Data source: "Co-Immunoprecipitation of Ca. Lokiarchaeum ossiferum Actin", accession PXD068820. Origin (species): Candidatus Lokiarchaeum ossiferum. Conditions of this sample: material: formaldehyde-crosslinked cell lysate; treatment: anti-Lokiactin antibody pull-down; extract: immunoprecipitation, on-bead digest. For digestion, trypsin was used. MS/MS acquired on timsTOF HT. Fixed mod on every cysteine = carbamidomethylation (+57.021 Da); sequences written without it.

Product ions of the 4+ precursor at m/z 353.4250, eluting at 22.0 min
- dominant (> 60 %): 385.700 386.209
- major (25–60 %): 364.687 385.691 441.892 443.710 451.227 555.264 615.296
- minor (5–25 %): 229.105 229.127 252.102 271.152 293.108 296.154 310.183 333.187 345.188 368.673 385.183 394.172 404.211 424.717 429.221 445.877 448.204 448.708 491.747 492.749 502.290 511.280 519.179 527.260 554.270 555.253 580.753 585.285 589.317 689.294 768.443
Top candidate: SNRAPDYRFER - firm, 98%
Modifications: none | Molecular formula: C60H91N21O19 | Mass error: -6.4 ppm | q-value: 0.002 | Protein match: Glutamyl-tRNA(Gln) amidotransferase subunit E (gatE, A0ABY6HRA0)
Explained peaks:
385.700: y5++
394.172: b7-NH3++
429.221: b4
441.892: y10+++
451.227: y3
491.747: y7++
527.260: y8++
554.270: b9++
589.317: y4-H2O